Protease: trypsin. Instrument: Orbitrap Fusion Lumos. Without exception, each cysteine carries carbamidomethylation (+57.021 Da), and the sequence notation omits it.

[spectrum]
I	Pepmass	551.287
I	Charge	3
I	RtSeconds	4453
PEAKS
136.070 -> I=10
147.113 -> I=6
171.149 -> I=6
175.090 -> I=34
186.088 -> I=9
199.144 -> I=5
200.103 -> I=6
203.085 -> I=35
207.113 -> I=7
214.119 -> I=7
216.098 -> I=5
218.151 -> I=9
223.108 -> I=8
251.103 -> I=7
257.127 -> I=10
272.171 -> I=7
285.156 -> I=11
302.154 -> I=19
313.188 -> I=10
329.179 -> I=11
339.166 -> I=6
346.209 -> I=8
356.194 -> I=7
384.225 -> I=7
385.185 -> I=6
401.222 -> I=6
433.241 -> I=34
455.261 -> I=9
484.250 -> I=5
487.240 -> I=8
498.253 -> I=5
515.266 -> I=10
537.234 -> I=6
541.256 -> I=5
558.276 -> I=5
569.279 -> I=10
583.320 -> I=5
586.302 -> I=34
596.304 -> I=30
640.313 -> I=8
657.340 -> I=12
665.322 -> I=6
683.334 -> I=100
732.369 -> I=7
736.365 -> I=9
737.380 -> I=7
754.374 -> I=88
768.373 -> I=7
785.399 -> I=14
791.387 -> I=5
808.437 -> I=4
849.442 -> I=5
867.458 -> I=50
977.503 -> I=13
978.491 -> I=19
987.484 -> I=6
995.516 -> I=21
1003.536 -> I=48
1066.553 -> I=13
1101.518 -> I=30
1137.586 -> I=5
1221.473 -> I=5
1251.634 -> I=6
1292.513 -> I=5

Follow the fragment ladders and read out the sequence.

The precursor appears at m/z 551.287 with charge 3+; its neutral mass is 1650.839 Da.

y series, C-terminal residue first, counted from water plus a proton (19.018):
y1 147.113: +128.095 = K
y2 218.151: +71.038 = A
y3 346.209: +128.058 = Q
y4 433.241: +87.032 = S
y5 596.304: +163.063 = Y
y6 683.334: +87.030 = S
y7 754.374: +71.040 = A
y8 867.458: +113.084 = L/I
y9 995.516: +128.058 = Q
y10 1066.553: +71.037 = A
y11 1137.586: +71.033 = A
y12 1251.634: +114.048 = N
The whole peptide (MH+) lies 400.21 above the last y ion, matching an open gap

b ladder from the N-terminus, baseline proton = 1.007:
b2 203.085: +202.078 = perhaps A + M, or D + S, or T + T (order unknown)
b3 302.154: +99.069 = V
b4 401.222: +99.068 = V
b5 515.266: +114.044 = N
b6 586.302: +71.036 = A
b7 657.340: +71.038 = A
b8 785.399: +128.059 = Q

What the steps support is [gap 202.078]VVNAAQLASYSQAK; they leave the rest open. Mass does not tell L from I, so L stands for either.

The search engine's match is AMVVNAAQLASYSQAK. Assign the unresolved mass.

AM weighs 202.078, for the gap of 202.078.
Total: 1650.840 Da calculated, 1650.839 Da from the precursor.

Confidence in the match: 99%
Annotation: y6 = 683.334, y7 = 754.374, y8 = 867.458, b2 = 203.085, y4 = 433.241, a2 = 175.090, b6 = 586.302, y5 = 596.304, y9 = 995.516, b3 = 302.154, y9-NH3 = 978.491, b8 = 785.399, y10 = 1066.553, y9-H2O = 977.503, b7 = 657.340, internal VNA = 285.156, y3-NH3 = 329.179, internal VVN = 313.188, b6-NH3 = 569.279, internal NAA = 257.127, b5 = 515.266, y7-H2O = 736.365, internal NA = 186.088, y2 = 218.151, y3 = 346.209, b7-NH3 = 640.313, internal SY-CO = 223.108, internal SY = 251.103, b8-NH3 = 768.373, internal VVNA = 384.225, internal VN = 214.119, internal VNAA = 356.194, internal VV-CO = 171.149, internal NAAQ = 385.185, y12 = 1251.634, internal AQ = 200.103, b4 = 401.222, y6-H2O = 665.322, y1 = 147.113, internal SQ = 216.098, y8-H2O = 849.442, y11 = 1137.586, internal VV = 199.144